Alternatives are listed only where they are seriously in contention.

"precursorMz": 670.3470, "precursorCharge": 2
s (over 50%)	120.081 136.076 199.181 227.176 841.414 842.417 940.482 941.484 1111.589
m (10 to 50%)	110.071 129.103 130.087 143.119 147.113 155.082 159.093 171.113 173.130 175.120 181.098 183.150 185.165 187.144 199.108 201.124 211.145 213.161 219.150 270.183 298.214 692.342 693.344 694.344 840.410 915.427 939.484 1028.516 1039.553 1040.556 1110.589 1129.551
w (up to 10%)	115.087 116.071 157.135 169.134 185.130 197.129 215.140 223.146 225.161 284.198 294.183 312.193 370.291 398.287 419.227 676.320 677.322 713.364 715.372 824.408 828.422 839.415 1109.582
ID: LPTLSDFFGGSAK
Estimated confidence: 99%
Competing matches: none
Chemical formula: C62H94N14O19; Intensity explained: 21%; Bond coverage: 6 of 12; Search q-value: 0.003; Order not fixed by the main ion series: L1-P2, S5-D6, G9-A12
Identified fragments:
- imm F, 120.081
- y1-H2O, 129.103
- y9, 915.427
- y1, 147.113
- y10, 1028.516
- a2, 183.150
- y1-NH3, 130.087
- y11, 1129.551
- b2, 211.145
- y2-NH3, 201.124
- y7, 713.364
- b3-H2O, 294.183
- b3, 312.193
- a3, 284.198
- y5, 419.227

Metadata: Source species: Triticum aestivum. Conditions of this sample: material: protoplasts; genotype: transient expression of TaSGT1-GFP; treatment: bait TaSGT1-GFP; time: 16 h after transfection; extract: immunoprecipitation eluate. Proteins were digested with trypsin. Peptides were fragmented with HCD.